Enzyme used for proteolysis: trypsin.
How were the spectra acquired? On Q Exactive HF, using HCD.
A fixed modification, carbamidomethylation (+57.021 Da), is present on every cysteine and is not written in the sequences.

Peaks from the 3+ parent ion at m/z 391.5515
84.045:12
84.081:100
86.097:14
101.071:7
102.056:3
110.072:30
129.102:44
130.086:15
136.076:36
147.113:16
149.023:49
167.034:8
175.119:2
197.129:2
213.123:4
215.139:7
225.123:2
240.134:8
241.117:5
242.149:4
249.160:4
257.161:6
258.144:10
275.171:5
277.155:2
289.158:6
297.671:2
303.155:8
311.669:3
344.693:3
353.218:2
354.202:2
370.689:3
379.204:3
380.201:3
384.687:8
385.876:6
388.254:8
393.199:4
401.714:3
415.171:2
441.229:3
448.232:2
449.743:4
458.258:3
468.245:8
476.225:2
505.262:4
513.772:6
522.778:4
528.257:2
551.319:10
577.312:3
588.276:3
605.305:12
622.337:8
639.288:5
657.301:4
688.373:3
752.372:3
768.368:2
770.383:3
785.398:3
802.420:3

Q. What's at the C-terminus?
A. Residue: lysine (K).

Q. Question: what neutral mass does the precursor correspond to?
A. Neutral mass: 1171.633 Da; formula: (m/z − 1.00728) × 3.

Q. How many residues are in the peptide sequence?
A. Peptide length = 9 residues.

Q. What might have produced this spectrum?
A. KELNHYLQK (prob. 99%)

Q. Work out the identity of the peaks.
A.
84.05: imm E-H2O
84.08: imm K-NH3
86.10: imm L/I
101.07: imm Q
102.06: imm E
110.07: imm H
129.10: y(1)-H2O
130.09: y(1)-NH3
136.08: imm Y
147.11: y(1)
240.13: b(2)-H2O
241.12: b(2)-NH3
242.15: int(LQ)
249.16: int(YL-CO)
257.16: y(2)-H2O
258.14: b(2)
275.17: y(2)
277.16: int(YL)
303.16: b(5)-NH3++
311.67: b(5)++
344.69: y(5)++
353.22: b(3)-H2O
354.20: b(3)-NH3
384.69: b(6)-NH3++
385.88: precursor-NH3+++
388.25: y(3)
393.20: b(6)++
401.71: y(6)++
415.17: int(NHY)
441.23: b(7)-NH3++
449.74: b(7)++
458.26: y(7)++
468.25: b(4)-NH3
505.26: b(8)-NH3++
513.77: b(8)++
522.78: y(8)++
528.26: int(LNHY)
551.32: y(4)
605.31: b(5)-NH3
622.34: b(5)
688.37: y(5)
768.37: b(6)-NH3
785.40: b(6)
802.42: y(6)